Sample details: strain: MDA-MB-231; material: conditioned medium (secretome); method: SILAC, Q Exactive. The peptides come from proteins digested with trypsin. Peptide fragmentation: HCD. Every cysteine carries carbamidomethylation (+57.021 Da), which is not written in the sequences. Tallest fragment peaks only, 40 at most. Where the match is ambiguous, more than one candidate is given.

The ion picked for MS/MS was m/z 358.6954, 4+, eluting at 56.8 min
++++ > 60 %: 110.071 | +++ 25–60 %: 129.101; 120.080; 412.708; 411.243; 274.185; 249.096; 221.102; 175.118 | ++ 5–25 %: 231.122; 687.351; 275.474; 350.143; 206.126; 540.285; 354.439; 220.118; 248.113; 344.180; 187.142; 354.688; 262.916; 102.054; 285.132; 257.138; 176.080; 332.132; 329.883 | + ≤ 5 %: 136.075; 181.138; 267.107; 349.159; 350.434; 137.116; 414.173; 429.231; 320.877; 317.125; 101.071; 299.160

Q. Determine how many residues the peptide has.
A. 11 residues long.

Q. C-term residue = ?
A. Arginine, i.e. R.

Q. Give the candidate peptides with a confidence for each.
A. QHTLKHFEHVR
Reliability: almost certain, 99%

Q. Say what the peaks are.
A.
101.07  a1
102.05  imm(E)
110.07  imm(H)
120.08  imm(F)
175.12  y1
206.13  y3(2+)
248.11  b2-H2O
249.10  b2-NH3
257.14  HF-CO internal
267.11  EH internal
274.19  y2
275.47  y6(3+)
285.13  HF internal
344.18  y5(2+)
349.16  b3-H2O
350.14  b3-NH3
354.44  parent-NH3(4+)
354.69  parent-NH3(4+)+i
411.24  y3
412.71  y6(2+)
414.17  HFE internal
540.29  y4
687.35  y5

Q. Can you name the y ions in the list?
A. y1, y2, y3, y4, y5 and y6.